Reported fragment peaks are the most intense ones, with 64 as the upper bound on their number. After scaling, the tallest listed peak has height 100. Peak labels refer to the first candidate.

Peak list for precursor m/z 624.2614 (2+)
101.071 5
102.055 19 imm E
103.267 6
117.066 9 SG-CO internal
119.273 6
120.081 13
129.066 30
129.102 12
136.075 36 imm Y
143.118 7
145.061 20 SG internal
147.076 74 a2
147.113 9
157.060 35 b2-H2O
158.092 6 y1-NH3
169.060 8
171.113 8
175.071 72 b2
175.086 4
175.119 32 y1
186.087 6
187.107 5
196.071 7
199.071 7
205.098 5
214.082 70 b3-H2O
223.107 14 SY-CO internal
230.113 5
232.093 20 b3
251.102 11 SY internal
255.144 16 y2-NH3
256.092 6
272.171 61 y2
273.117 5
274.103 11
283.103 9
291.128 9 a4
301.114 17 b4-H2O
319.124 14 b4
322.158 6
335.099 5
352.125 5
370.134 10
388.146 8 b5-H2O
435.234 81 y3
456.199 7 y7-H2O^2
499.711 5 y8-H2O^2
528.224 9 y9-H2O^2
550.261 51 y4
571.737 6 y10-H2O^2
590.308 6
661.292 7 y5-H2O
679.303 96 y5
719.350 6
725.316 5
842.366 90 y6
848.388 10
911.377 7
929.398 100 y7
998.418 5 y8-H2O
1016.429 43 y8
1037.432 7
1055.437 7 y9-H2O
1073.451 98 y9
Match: SSGSSYEDYPR, 0.99
Formula: C52H74N14O22; Precursor error: -1.6 ppm; Share of listed intensity explained: 83%; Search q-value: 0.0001; Protein match: Uncharacterized protein (AXG93_3822s1180, A0A176WMF6); Residues: 10-20; Organism: Marchantia polymorpha; Observed mass: 1246.508 Da; Order not fixed by the main ion series: none

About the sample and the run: This one is from Marchantia polymorpha. Conditions of this sample: run type: fraction series; material: thallus with rhizoids; pooled conditions: Tak-1, Tak-2, Mpfer-1, Mpmri-1; extract: strong cation exchange fractionation; fraction: SCX fraction 5. The digesting enzyme was trypsin. Instrument used: Q Exactive Plus. Fragmentation used: HCD.